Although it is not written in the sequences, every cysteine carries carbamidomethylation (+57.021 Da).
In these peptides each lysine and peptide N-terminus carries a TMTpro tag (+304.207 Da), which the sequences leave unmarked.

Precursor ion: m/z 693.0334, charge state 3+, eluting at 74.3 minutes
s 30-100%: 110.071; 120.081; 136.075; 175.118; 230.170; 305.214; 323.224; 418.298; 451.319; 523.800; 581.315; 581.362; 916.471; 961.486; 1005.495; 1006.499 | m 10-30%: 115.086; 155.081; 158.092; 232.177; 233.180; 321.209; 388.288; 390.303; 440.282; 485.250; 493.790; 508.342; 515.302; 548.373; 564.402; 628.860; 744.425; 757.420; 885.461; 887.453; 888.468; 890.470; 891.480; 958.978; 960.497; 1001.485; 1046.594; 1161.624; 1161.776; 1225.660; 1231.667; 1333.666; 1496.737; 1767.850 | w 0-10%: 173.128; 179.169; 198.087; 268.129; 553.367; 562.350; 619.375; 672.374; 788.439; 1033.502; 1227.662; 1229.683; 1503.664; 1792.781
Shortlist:
  LYYGDDEKYFR [very high, 99%]
Formula: C85[13C]14H143N17[15N]4O27 | Intensity explained: 43% | Bond coverage: 7 of 10 | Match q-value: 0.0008 | Protein: Complement component C8 alpha chain (C8A, P07357) | Precursor neutral mass: 2076.078 Da
Fragment matches: 175.118 (y1) | 485.250 (y3) | 1046.594 (y5) | 523.800 (y5^2) | 1161.624 (y6) | 581.315 (y6^2) | 1333.666 (y8) | 1496.737 (y9) | 418.298 (b1) | 581.362 (b2) | 744.425 (b3) | 916.471 (b5) | 158.092 (y1-NH3) | 390.303 (a1) | 553.367 (a2) | 120.081 (immonium F) | 136.075 (immonium Y) | 305.214 (whole tag)

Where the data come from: Species: Homo sapiens. Digestion protease: trypsin. Acquisition: HCD on Orbitrap Exploris 480.